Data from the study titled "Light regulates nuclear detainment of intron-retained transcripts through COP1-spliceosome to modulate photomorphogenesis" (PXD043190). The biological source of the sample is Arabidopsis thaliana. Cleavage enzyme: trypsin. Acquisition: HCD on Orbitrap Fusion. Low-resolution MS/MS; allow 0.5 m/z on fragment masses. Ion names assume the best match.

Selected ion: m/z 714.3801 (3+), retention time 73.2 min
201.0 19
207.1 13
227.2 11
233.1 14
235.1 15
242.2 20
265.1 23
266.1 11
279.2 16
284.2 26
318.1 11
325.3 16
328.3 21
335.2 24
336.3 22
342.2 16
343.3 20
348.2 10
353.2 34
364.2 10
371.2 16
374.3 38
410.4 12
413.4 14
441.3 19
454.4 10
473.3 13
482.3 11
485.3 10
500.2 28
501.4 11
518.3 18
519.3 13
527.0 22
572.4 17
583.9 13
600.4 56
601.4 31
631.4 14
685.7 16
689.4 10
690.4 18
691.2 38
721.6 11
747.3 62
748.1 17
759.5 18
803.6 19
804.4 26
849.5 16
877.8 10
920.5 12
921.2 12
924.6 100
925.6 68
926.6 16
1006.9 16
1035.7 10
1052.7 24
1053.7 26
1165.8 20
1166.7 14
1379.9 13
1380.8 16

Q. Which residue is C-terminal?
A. Phenylalanine, symbol F.

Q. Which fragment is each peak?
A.
374.3: y_3 +HAF
600.4: y_5 +PE
924.6: y_8 +PNL
1052.7: y_9 +K
527.0: y_9^2
1165.8: y_10 +L
1379.9: y_12 +DV
690.4: y_12^2
747.3: y_13^2 +L
803.6: y_14^2 +L
920.5: y_16^2 +SF
1006.9: y_18^2 +AT
1035.7: y_9-NH3
284.2: b_3-H2O
631.4: b_6-H2O
849.5: a_8
925.6: y_8 13C
1166.7: y_10 13C

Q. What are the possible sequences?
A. EATSFLLDVLKPNLPEHAF
Match probability: 0.99

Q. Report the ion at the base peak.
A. m/z: 924.6 | Ion: y_8 | Description: the last 8 residues (PNLPEHAF), charge 1+

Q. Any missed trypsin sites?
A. There are none.

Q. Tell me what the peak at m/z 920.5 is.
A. Ion y_16^2 is the peak at m/z 920.5: the last 16 residues (SFLLDVLKPNLPEHAF), charge 2+.